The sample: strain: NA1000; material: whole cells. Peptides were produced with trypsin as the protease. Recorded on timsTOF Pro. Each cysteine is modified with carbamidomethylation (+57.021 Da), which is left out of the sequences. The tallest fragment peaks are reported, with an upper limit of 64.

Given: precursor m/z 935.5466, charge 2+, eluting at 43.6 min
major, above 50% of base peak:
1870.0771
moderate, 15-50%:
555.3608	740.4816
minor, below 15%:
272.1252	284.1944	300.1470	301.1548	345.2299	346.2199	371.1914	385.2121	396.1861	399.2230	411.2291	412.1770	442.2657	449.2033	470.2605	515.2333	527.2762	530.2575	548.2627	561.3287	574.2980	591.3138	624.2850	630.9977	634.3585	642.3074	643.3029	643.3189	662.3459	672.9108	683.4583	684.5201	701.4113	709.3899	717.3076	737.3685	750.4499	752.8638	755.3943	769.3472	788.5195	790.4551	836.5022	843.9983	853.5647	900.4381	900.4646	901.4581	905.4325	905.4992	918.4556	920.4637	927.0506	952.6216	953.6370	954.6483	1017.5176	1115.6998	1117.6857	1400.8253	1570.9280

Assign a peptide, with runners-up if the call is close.
ALDAVGDLYVLGKPIIGR (prob. 0.99)

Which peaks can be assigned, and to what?
1870.08,parent
555.36,y5
740.48,y7
853.56,y8
1400.83,y13
1570.93,y15
642.31,b7
683.46,y6
755.39,b8
399.22,internal LDAV
371.19,b4
527.28,b6
918.46,b9
1115.70,y10
345.23,y3
442.27,a5
1017.52,b10
284.19,internal IIG
952.62,y9
470.26,b5
449.20,internal GDLY
750.45,y14²⁺
900.44,b9-H2O
272.13,internal VGD

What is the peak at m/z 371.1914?
The peak at m/z 371.1914 belongs to b4, i.e. the first 4 residues (ALDA), charge 1+.

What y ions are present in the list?
y3, y5, y6, y7, y8, y9, y10, y13, y14 and y15.

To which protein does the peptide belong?
UDP-3-O-acyl-N-acetylglucosamine deacetylase (lpxC, A0A0H3C9F2), residues 243 to 260.